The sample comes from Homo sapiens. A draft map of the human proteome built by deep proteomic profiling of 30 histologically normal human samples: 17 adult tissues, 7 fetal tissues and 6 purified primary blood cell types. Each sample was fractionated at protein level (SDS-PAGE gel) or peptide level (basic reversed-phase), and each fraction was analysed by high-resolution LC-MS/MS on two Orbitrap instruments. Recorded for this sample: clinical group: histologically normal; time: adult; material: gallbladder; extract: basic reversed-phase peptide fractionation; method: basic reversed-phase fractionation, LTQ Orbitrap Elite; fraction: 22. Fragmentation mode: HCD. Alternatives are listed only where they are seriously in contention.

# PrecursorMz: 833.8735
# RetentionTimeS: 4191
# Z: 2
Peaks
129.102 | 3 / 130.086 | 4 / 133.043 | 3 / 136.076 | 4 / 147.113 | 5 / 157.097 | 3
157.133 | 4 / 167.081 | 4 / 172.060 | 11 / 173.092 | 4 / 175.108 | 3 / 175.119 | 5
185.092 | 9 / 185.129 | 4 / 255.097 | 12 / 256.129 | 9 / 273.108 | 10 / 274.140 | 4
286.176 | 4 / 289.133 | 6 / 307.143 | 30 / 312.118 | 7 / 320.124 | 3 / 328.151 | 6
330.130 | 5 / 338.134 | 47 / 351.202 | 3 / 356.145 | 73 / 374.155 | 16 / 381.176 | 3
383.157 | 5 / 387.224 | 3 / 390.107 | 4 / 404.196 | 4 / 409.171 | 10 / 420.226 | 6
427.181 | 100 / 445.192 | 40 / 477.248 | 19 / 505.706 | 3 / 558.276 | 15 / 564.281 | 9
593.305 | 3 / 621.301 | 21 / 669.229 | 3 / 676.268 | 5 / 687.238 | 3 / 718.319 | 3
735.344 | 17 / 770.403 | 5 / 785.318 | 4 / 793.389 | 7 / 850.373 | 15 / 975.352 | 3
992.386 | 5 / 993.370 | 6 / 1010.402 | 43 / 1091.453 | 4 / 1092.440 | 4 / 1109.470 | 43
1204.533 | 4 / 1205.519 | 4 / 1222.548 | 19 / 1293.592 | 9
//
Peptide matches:
1. [+42.0106]-ETTALVC[+57.0215]DNGSGLC[+57.0215]K [very high]
Molecular formula: C66H111N19O27S2; Monoisotopic mass: 1665.7338 Da; Mass error: -0.8 ppm; Explained intensity: 79%; From protein: Actin, gamma-enteric smooth muscle (ACTG2, P63267); Observed mass: 1665.732 Da; Residues the ladder does not order: none
Interpreted peaks: 427.181 is b4-H2O; 356.145 is b3-H2O; 1010.402 is y9; 1109.470 is y10; 445.192 is b4; 307.143 is y2; 621.301 is y6; 477.248 is y4; 1222.548 is y11; 735.344 is y7; 374.155 is b3; 558.276 is b5; 850.373 is y8; 255.097 is b2-H2O; 172.060 is b1; 273.108 is b2; 1293.592 is y12; 256.129 is TTA-H2O internal; 564.281 is y5; 420.226 is y3; 289.133 is y2-H2O; 993.370 is y9-NH3; 992.386 is y9-H2O; 147.113 is y1; 157.133 is AL-CO internal; 173.092 is TA internal; 1204.533 is y11-H2O; 286.176 is TAL internal; 130.086 is y1-NH3; 1092.440 is y10-NH3; 274.140 is TTA internal; 390.107 is C[+57.0215]DN internal; 1091.453 is y10-H2O; 1205.519 is y11-NH3; 185.129 is AL internal; 505.706 is y9++; 718.319 is y7-NH3; 133.043 is immonium C(cam); 387.224 is TTAL internal; 129.102 is y1-H2O